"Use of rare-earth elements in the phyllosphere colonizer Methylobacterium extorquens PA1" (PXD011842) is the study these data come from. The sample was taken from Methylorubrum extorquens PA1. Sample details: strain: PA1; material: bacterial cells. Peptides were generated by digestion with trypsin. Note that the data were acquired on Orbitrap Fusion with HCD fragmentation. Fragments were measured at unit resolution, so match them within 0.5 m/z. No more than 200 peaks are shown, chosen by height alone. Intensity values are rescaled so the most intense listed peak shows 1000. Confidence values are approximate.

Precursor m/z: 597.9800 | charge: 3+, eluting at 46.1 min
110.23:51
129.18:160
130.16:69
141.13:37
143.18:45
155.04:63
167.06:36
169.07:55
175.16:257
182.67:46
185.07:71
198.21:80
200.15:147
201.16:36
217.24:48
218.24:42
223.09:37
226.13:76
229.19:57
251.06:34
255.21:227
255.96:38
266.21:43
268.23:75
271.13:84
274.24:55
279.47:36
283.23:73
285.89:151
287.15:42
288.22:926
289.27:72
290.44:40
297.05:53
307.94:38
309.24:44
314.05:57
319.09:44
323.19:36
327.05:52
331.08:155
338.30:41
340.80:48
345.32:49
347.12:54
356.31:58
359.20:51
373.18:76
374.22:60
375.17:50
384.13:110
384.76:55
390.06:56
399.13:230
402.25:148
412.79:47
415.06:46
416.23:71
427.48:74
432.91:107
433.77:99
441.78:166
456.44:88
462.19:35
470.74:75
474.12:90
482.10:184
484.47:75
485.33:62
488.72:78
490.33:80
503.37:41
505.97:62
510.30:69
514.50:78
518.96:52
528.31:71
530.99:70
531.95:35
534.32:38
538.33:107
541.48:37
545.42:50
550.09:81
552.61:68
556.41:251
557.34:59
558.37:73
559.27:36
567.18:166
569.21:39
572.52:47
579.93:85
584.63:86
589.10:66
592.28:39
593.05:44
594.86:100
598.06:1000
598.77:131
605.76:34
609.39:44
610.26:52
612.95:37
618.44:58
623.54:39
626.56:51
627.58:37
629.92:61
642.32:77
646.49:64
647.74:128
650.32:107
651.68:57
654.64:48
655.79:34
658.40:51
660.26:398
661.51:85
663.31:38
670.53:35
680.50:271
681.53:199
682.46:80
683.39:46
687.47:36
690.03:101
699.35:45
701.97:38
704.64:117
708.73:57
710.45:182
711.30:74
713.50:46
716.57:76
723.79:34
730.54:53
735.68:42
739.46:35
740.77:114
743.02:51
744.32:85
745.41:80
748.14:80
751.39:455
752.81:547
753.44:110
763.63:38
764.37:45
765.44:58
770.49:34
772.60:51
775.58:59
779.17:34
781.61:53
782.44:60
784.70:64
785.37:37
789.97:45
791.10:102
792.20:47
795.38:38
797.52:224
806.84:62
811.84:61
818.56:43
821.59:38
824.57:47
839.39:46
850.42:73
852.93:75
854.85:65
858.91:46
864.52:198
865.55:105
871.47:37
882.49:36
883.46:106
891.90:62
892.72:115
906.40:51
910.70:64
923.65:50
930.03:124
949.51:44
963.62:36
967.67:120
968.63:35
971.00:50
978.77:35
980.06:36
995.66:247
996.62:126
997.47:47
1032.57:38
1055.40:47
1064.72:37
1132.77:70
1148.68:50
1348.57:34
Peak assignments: 110.23 [H immonium], 129.18 [a1], 175.16 [y1], 288.22 [y2], 427.48 [b4], 432.91 [b9-H2O²⁺], 441.78 [b9²⁺], 538.33 [b5-H2O], 556.41 [b5], 557.34 [b5+i], 567.18 [b11²⁺], 642.32 [y5-H2O], 660.26 [y5 or b12²⁺], 710.45 [b7], 711.30 [b7+i], 752.81 [b14²⁺], 781.61 [b8], 797.52 [y6], 864.52 [b9-H2O], 865.55 [b9-H2O+i], 882.49 [b9], 995.66 [b10], 996.62 [b10+i], 1132.77 [b11]
Interpretation: RNVGEPGATLHWADLR
ID confidence: very high
Modifications: none; Formula: C78H122N26O23; Calculated mass: 1790.9176 Da; Share of listed intensity explained: 27%; Bonds covered: 9 of 15; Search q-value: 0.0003; Precursor neutral mass: 1790.918 Da; Residues the ladder does not order: R1-G4, P6-G7, W12-D14